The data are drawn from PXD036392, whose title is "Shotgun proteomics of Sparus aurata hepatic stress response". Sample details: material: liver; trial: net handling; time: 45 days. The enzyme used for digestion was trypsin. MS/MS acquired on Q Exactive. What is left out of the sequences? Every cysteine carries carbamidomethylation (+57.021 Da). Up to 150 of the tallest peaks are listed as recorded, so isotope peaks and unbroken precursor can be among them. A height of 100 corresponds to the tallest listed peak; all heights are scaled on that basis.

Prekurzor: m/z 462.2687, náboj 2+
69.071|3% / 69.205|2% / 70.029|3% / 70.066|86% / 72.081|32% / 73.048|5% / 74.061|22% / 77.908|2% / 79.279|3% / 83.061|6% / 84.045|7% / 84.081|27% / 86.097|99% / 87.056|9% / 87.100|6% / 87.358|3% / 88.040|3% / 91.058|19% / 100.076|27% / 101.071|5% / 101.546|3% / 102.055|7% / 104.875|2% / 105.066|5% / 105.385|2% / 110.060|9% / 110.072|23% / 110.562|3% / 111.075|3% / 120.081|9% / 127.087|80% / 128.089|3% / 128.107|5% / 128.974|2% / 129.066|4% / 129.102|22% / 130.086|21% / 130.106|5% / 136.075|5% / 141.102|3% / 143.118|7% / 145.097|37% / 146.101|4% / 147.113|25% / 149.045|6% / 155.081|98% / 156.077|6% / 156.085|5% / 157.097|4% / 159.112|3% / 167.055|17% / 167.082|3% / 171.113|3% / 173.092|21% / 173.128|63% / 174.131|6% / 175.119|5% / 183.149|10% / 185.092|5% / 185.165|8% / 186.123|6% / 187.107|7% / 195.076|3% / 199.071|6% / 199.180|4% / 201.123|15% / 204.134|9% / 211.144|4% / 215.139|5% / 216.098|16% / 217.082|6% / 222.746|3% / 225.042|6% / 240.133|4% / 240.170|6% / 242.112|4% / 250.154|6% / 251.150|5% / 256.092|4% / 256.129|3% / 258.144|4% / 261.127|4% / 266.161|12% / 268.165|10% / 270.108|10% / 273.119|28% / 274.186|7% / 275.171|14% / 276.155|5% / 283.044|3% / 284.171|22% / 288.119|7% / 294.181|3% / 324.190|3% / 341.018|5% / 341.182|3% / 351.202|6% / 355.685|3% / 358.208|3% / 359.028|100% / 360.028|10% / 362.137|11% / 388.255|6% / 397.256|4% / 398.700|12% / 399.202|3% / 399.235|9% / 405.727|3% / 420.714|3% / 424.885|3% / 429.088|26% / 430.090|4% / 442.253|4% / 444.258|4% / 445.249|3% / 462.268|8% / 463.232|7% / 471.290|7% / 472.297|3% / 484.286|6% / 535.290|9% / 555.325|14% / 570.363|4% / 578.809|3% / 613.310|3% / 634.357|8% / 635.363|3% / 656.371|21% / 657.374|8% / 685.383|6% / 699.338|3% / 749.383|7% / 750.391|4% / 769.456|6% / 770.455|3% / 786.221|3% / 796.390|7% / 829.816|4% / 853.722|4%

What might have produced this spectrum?
1. GPLTASIHK | secure, 99%

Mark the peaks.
[(70.066, "immonium P"), (74.061, "immonium T"), (84.081, "immonium K-NH3"), (86.097, "immonium L/I"), (87.100, "immonium L/I iso1"), (110.072, "immonium H"), (111.075, "immonium H iso1"), (127.087, "a2"), (128.089, "a2 iso1"), (129.102, "y1-H2O"), (130.086, "y1-NH3"), (130.106, "y1-H2O iso1"), (147.113, "y1"), (155.081, "b2"), (156.085, "b2 iso1"), (240.170, "a3"), (250.154, "b3-H2O"), (266.161, "y2-H2O"), (268.165, "b3"), (284.171, "y2"), (351.202, "b4-H2O"), (397.256, "y3"), (462.268, "precursor²⁺"), (484.286, "y4"), (555.325, "y5"), (656.371, "y6"), (657.374, "y6 iso1"), (769.456, "y7"), (770.455, "y7 iso1")]
Probably co-isolated: ATDVM(ox)IAGK/2 at m/z 461.24, with b2 173.092, y2 204.134, y3 275.171, b3 288.119, y4 388.255, y5 535.290, y6 634.357, y7 749.383